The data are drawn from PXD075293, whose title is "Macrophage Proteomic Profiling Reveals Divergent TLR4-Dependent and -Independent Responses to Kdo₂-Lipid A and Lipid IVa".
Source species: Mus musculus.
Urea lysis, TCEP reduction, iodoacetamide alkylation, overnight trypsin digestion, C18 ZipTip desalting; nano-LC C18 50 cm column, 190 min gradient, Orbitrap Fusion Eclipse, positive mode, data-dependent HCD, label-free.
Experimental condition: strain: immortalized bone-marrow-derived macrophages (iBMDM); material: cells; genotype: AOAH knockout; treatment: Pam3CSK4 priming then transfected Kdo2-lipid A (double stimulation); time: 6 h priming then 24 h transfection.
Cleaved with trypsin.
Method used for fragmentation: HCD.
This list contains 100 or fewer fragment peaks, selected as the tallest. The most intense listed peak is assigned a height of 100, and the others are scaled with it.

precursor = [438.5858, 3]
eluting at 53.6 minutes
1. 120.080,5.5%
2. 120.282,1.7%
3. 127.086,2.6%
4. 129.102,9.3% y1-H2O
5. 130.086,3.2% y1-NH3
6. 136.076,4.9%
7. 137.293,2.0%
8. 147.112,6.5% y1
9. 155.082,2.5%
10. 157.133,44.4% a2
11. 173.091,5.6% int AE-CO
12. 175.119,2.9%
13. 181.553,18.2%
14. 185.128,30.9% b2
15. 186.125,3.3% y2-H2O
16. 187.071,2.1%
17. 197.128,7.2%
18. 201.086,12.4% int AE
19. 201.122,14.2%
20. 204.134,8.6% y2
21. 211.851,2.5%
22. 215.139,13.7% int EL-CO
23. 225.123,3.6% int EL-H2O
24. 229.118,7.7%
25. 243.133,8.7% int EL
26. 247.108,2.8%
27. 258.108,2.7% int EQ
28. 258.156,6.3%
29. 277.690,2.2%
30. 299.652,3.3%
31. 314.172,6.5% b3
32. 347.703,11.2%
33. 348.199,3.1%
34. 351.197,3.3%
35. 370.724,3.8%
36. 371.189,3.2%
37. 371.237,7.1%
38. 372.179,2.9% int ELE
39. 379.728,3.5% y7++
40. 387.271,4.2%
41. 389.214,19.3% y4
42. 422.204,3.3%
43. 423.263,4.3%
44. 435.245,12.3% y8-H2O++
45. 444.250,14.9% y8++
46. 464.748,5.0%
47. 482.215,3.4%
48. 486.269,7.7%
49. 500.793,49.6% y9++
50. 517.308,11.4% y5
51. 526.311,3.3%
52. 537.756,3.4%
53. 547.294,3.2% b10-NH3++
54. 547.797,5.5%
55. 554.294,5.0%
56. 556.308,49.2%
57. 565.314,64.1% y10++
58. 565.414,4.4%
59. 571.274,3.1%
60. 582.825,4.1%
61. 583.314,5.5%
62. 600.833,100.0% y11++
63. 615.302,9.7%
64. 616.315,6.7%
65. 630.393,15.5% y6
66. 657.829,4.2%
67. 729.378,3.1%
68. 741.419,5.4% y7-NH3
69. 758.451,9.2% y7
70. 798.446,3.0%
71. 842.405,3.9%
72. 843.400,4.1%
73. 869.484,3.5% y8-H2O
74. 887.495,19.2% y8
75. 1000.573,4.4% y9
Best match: LAELEQLKGQGK (confidence 99%)
Mods: none
Theoretical neutral mass: 1312.7351 Da
Mass error: +0.4 ppm
Bonds covered: 10 of 11
Measured neutral mass: 1312.736 Da
Specificity: one end was not made by the enzyme
Residues whose order the peaks leave open: G9-Q10